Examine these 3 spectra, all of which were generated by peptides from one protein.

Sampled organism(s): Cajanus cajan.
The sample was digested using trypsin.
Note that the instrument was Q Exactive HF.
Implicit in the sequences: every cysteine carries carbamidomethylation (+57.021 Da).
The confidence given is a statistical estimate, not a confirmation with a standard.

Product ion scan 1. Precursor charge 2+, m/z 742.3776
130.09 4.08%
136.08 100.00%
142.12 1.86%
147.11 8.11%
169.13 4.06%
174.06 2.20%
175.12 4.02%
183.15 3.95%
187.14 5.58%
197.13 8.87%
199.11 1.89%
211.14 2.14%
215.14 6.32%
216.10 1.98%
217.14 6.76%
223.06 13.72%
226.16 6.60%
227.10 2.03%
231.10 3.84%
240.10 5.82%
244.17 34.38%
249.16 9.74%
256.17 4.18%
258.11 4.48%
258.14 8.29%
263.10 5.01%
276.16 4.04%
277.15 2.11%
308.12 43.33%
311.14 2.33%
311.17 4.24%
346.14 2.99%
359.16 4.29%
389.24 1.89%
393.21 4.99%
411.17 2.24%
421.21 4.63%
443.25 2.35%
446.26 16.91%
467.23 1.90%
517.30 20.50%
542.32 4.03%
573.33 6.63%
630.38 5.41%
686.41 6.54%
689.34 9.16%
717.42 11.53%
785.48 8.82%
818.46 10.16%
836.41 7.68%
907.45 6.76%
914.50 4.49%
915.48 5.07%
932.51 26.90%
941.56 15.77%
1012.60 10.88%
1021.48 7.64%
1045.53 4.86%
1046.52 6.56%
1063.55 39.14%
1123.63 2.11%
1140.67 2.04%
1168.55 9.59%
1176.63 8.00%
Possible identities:
#1 SGYIMNTSIAGLEK (99%)
Ion assignments: 130.09 [y1-NH3], 136.08 [Y immonium], 147.11 [y1], 216.10 [internal-NT], 249.16 [internal-YI-CO], 258.14 [y2-H2O], 276.16 [y2], 277.15 [internal-YI], 308.12 [b3], 389.24 [y3], 393.21 [a4], 421.21 [b4], 446.26 [y4], 517.30 [y5], 630.38 [y6], 717.42 [y7], 818.46 [y8], 914.50 [y9-H2O], 915.48 [y9-NH3], 932.51 [y9], 1045.53 [y10-H2O], 1046.52 [y10-NH3], 1063.55 [y10], 1176.63 [y11]

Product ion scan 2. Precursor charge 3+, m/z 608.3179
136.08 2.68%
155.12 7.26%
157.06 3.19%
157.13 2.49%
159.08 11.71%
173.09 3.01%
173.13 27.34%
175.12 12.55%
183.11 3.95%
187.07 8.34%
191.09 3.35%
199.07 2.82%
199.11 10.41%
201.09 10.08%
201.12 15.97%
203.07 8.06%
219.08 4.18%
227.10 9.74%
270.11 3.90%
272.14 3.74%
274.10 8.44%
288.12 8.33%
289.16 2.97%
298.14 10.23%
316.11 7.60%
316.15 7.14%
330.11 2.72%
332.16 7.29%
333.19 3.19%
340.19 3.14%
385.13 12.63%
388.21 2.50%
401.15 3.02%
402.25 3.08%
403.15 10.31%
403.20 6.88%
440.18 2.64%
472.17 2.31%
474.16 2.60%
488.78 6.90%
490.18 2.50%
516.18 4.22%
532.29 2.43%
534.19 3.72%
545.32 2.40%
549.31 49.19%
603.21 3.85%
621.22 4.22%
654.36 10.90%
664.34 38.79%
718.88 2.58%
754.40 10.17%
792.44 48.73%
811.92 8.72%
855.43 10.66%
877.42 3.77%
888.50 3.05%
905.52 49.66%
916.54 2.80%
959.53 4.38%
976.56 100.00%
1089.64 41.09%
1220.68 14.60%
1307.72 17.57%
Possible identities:
#1 LSDAESMIALKDFLNR (99%)
Ion assignments: 159.08 [internal-DA-CO], 173.09 [internal-AE-CO], 173.13 [a2], 175.12 [y1], 183.11 [b2-H2O], 187.07 [internal-DA], 191.09 [internal-SM-CO], 201.09 [internal-AE], 201.12 [b2], 203.07 [internal-SD], 219.08 [internal-SM], 270.11 [internal-AES-H2O], 272.14 [y2-NH3], 274.10 [internal-SDA], 288.12 [internal-AES], 289.16 [y2], 298.14 [b3-H2O], 316.11 [internal-DAE], 316.15 [b3], 332.16 [internal-SMI], 388.21 [y6-NH3++], 402.25 [y3], 403.15 [internal-SDAE], 403.20 [internal-SMIA], 488.78 [y8++], 532.29 [y4-NH3], 545.32 [y9++], 549.31 [y4], 654.36 [y11++], 664.34 [y5], 718.88 [y12++], 754.40 [y13++], 792.44 [y6], 811.92 [y14++], 855.43 [y15++], 888.50 [y7-NH3], 905.52 [y7], 959.53 [y8-NH3], 976.56 [y8], 1089.64 [y9], 1220.68 [y10], 1307.72 [y11]

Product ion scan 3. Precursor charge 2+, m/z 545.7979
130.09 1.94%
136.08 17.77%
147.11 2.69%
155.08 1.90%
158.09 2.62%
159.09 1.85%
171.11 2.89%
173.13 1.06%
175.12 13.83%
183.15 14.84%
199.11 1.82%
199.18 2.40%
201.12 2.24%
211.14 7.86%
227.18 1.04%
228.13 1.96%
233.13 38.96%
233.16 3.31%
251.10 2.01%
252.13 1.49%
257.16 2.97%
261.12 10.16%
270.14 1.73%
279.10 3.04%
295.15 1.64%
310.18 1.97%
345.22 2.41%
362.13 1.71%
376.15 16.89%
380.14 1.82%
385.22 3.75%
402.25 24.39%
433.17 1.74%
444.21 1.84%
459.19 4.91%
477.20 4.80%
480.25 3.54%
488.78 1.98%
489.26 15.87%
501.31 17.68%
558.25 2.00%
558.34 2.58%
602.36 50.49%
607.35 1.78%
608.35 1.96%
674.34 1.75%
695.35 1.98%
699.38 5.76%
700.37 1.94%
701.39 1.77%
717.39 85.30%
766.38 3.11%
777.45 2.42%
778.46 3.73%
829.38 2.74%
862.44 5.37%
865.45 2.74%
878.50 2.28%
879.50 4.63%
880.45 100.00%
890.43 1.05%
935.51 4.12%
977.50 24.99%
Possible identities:
#1 LPYDTVGAVR (99%)
Ion assignments: 136.08 [Y immonium], 158.09 [y1-NH3], 171.11 [internal-AV], 173.13 [internal-TV-CO], 175.12 [y1], 183.15 [a2], 201.12 [internal-TV], 211.14 [b2], 228.13 [internal-VGA], 233.13 [internal-PY-CO], 251.10 [internal-YD-CO], 257.16 [y2-NH3], 261.12 [internal-PY], 279.10 [internal-YD], 345.22 [y3], 362.13 [internal-YDT-H2O], 376.15 [internal-PYD], 380.14 [internal-YDT], 385.22 [y4-NH3], 402.25 [y4], 477.20 [internal-PYDT], 480.25 [y9-H2O++], 489.26 [y9++], 501.31 [y5], 602.36 [y6], 699.38 [y7-H2O], 700.37 [y7-NH3], 717.39 [y7], 862.44 [y8-H2O], 880.45 [y8], 977.50 [y9]

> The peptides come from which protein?
NADH dehydrogenase [ubiquinone] iron-sulfur protein 1, mitochondrial (KK1_020182, A0A151U9N8).

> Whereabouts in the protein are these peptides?
LSDAESMIALKDFLNR (388-403), SGYIMNTSIAGLEK (424-437), LPYDTVGAVR (669-678).

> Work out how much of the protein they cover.
40 of 746 residues covered (5%).